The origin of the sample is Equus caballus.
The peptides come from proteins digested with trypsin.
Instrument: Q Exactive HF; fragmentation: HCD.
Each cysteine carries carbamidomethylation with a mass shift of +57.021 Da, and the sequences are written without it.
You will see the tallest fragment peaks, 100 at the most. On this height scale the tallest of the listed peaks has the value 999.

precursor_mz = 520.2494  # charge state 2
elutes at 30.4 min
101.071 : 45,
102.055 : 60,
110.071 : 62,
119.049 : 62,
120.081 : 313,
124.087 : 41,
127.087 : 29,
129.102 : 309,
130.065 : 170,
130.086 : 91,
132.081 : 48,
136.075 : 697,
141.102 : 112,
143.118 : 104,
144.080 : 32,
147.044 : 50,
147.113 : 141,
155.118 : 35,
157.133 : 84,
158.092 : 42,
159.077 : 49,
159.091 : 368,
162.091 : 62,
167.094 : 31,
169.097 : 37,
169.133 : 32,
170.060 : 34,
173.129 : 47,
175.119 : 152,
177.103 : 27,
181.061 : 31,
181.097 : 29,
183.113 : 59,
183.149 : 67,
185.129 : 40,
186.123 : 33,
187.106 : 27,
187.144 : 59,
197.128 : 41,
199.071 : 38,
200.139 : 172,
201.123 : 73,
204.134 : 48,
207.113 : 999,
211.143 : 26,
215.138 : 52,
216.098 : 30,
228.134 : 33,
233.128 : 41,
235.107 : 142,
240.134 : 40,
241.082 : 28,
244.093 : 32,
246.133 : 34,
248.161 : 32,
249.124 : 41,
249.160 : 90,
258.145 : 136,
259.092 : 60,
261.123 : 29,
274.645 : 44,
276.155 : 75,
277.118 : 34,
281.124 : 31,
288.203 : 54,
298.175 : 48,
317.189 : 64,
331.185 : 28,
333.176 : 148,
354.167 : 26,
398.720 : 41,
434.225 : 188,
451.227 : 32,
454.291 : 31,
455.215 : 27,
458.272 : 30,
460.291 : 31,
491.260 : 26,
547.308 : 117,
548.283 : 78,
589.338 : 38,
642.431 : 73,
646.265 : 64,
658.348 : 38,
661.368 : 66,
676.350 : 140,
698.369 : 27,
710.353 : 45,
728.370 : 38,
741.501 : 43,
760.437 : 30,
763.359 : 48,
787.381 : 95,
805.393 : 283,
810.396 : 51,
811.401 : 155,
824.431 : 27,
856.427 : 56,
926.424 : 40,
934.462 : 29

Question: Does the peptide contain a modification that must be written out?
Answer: No reportable modification.

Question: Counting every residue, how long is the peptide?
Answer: Peptide length = 9 residues.

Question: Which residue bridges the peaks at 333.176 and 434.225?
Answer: Gap: 101.049 | Match: threonine (T) | Residue mass: 101.048

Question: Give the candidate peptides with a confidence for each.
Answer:
  SFEELTGEK 99%

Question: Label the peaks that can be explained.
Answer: 147.11 y1+ +K, 276.16 y2+ +E, 333.18 y3+ +G, 434.23 y4+ +T, 547.31 y5+ +L, 676.35 y6+ +E, 805.39 y7+ +E, 235.11 b2+ +SF, 129.10 y1-H2O+, 130.09 y1-NH3+, 258.15 y2-H2O+, 787.38 y7-H2O+, 207.11 a2+, 102.06 immonium E, 120.08 immonium F

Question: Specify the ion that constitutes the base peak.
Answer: m/z 207.113 = a2+; the first 2 residues (SF), charge 1+, minus CO.

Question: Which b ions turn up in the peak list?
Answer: b2.

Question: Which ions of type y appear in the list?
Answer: y1, y2, y3, y4, y5, y6 and y7.